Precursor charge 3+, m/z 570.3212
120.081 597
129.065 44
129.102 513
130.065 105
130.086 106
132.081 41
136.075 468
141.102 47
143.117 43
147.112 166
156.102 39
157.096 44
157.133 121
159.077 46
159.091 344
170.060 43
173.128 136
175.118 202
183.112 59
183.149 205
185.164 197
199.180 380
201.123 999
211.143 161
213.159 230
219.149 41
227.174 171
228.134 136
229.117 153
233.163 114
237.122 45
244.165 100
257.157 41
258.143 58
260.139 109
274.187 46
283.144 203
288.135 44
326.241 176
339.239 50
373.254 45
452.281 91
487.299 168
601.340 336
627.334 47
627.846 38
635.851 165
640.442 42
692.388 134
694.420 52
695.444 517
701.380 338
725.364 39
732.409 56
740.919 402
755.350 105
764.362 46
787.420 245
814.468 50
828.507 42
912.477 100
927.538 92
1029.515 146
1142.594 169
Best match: DLPLKLNQWNNVVR
Estimated confidence: high, 99%
Mods: none
Molecular formula: C77H125N23O21
Precursor error: -0.2 ppm
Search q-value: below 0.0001
Species: Nasonia vitripennis
Observed mass: 1707.942 Da
What each peak is: {"175.118": "y1", "274.187": "y2", "373.254": "y3", "487.299": "y4", "601.340": "y5", "787.420": "y6", "1029.515": "y8", "1142.594": "y9", "635.851": "y10 2+", "692.388": "y11 2+", "740.919": "y12 2+", "229.117": "b2", "257.157": "y2-NH3", "627.334": "y10-NH3 2+", "732.409": "y12-NH3 2+", "201.123": "a2", "339.239": "PLK internal", "694.420": "PLKLNQ internal", "159.091": "Imm-W"}

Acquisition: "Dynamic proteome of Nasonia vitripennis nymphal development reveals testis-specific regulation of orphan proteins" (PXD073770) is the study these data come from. The specimen is from Nasonia vitripennis. Enzyme used for proteolysis: trypsin. MS instrument: Q Exactive HF.